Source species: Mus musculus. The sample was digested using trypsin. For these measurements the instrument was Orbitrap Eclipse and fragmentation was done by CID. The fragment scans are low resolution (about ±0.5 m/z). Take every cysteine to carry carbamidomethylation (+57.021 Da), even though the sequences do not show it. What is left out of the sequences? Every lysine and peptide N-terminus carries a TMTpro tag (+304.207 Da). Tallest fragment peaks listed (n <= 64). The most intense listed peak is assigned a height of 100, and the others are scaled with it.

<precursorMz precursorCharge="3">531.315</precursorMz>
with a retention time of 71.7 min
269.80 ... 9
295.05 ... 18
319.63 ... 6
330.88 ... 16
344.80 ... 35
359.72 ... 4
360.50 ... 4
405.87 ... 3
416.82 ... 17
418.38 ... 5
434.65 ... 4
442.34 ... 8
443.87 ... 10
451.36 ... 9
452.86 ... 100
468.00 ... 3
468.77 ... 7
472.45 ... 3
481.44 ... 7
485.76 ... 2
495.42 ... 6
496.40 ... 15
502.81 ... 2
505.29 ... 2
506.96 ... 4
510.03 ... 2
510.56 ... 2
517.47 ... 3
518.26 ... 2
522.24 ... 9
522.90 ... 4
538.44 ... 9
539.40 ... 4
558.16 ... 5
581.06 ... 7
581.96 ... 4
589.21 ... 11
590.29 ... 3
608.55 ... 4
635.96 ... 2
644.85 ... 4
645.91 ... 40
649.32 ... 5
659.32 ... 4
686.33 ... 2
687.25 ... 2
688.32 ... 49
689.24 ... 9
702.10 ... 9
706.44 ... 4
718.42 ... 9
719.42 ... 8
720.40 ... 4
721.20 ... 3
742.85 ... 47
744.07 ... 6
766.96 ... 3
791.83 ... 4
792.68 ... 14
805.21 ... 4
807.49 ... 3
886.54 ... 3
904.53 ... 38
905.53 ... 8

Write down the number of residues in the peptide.
Residue count: 11.

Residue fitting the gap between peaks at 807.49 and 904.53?
That is a gap of 97.04, so it matches proline (P) (residue mass 97.05).

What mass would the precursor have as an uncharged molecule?
Take the m/z, subtract 1.00728, multiply what remains by 3, and you get 1590.923 Da.

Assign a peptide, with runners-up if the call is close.
1) HFVPTGVYIVR (99%)

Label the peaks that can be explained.
295.05 → b2 2+
344.80 → b3 2+
442.34 → b1
443.87 → b5 2+ or y8-H2O 2+
452.86 → y8 2+
522.24 → b7 2+
589.21 → b2
590.29 → b2 isotope
649.32 → y5
688.32 → b3
689.24 → b3 isotope
706.44 → y6
807.49 → y7
904.53 → y8
905.53 → y8 isotope